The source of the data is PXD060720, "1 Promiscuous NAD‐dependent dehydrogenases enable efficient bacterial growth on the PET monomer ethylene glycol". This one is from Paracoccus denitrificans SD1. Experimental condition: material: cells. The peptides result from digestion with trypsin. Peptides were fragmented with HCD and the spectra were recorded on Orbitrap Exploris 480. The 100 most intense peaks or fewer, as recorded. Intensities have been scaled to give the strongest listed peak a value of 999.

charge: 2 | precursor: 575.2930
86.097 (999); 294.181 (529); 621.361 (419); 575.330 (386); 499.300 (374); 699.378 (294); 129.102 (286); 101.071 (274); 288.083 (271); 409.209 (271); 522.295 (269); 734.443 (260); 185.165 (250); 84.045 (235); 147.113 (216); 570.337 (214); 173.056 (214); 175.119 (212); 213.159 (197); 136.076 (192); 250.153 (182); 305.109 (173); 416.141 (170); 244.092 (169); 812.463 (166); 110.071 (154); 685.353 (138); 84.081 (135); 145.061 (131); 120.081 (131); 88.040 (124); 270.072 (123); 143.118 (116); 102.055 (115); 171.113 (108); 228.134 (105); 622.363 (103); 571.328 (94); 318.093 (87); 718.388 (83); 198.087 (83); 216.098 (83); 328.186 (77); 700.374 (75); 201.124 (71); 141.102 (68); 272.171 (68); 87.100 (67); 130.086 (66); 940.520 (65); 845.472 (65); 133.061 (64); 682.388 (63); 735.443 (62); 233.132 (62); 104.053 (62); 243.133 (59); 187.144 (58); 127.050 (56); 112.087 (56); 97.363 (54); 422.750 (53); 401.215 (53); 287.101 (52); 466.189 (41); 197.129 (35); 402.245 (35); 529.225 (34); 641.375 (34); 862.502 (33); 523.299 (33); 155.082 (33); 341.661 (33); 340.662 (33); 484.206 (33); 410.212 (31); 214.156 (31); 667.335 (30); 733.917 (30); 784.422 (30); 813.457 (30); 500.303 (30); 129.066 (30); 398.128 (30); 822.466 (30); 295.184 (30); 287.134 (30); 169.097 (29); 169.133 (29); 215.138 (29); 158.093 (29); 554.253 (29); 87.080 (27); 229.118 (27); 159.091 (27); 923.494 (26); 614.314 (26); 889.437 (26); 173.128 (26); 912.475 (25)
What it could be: {"DGDQIVIDFK": "almost certain, 99%"}
Elemental formula: C51H80N12O18 | Error: +0.1 ppm | Cleavages seen: 8 of 9 | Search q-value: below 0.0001 | Source protein: Trigger factor (tig, A1B0F4) | Location: 165-174 | Observed mass: 1148.571 Da | Residues the ladder does not order: D1-G2
Explained peaks: 147.113 y1; 294.181 y2; 409.209 y3; 522.295 y4; 621.361 y5; 734.443 y6; 862.502 y7; 173.056 b2; 288.083 b3; 416.141 b4; 529.225 b5; 129.102 y1-H2O; 130.086 y1-NH3; 845.472 y7-NH3; 422.750 y7-H2O++; 270.072 b3-H2O; 398.128 b4-H2O; 88.040 a1; 145.061 a2; 185.165 int. IV-CO; 201.124 int. ID-CO; 213.159 int. IV; 216.098 int. DQ-CO; 229.118 int. ID; 244.092 int. DQ; 328.186 int. VID; 84.045 immonium Q-NH3; 84.081 immonium K-NH3; 86.097 immonium L/I; 101.071 immonium Q; 120.081 immonium F; 87.100 immonium L/I M+1; 295.184 y2 M+1; 410.212 y3 M+1; 523.299 y4 M+1; 622.363 y5 M+1; 735.443 y6 M+1